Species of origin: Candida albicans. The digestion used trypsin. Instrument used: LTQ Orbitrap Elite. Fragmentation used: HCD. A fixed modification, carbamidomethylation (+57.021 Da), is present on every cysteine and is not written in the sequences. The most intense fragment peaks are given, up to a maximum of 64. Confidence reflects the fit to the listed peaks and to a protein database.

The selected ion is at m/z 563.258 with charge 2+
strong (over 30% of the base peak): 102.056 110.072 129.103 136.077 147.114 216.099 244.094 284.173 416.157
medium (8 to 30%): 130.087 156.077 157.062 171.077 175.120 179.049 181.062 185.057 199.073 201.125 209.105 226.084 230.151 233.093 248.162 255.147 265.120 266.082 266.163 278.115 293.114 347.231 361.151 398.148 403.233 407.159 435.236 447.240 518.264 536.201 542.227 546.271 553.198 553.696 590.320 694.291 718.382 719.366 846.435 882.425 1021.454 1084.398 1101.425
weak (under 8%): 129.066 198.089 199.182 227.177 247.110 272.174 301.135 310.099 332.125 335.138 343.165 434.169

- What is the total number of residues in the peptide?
  Peptide length = 9 residues.

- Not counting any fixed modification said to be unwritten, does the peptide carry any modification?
  No, nothing to report.

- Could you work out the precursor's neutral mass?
  Using (m/z − 1.00728) × 2, the mass is 1124.501 Da.

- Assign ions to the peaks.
  136.08,immonium Y
129.10,y1-H2O
216.10,a2
147.11,y1
244.09,b2
102.06,immonium E
719.37,y6
882.43,y7
130.09,y1-NH3
248.16,y2
226.08,b2-H2O
590.32,y5
347.23,y3
536.20,b4
407.16,b3
230.15,y2-H2O
343.17,internal NEV

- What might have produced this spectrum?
  1. NEYENEVTK | confident, 99%